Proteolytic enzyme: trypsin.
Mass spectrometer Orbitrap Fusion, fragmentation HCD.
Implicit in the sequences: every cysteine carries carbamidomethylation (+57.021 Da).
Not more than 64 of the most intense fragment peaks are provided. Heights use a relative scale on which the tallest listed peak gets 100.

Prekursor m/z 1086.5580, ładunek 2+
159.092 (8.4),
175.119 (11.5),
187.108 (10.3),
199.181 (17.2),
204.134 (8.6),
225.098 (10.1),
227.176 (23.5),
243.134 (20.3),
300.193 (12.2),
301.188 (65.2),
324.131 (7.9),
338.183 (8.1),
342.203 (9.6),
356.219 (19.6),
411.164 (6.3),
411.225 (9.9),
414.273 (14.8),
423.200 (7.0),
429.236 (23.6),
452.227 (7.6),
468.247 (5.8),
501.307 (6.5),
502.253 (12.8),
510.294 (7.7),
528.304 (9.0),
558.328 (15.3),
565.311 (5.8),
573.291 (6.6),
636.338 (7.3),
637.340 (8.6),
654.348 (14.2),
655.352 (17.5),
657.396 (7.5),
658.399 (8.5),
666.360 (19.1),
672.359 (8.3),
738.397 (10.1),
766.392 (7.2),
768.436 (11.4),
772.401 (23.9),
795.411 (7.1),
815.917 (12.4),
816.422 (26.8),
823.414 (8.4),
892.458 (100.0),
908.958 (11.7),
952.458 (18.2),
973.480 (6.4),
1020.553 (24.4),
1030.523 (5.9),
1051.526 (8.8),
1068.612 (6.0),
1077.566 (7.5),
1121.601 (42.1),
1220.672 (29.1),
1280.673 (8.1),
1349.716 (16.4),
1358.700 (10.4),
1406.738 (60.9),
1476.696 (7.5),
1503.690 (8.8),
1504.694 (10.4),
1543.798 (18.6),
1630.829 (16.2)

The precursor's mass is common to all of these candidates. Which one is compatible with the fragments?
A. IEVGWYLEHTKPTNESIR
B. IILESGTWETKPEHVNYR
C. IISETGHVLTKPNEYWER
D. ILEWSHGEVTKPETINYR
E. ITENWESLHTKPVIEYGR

Answer: D (ILEWSHGEVTKPETINYR). b and y ions matched in the spectrum: 4 for A, 5 for B, 3 for C, 25 for D and 3 for E.

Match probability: 0.99
Annotated peaks:
mz,ion
159.092,imm(W)
175.119,y1
199.181,a2
225.098,int. SH
227.176,b2
243.134,int. LE
324.131,int. HGE
338.183,y2
356.219,b3
411.164,int. SHGE
423.200,int. HGEV
452.227,y3
565.311,y4
666.360,y5
738.397,a6
766.392,b6
772.401,y13^2+
795.411,y6
815.917,y14^2+
823.414,b7
892.458,y7
908.958,y15^2+
952.458,b8
973.480,y16^2+
1020.553,y8
1051.526,b9
1077.566,parent-H2O^2+
1121.601,y9
1220.672,y10
1280.673,b11
1349.716,y11
1406.738,y12
1543.798,y13
1630.829,y14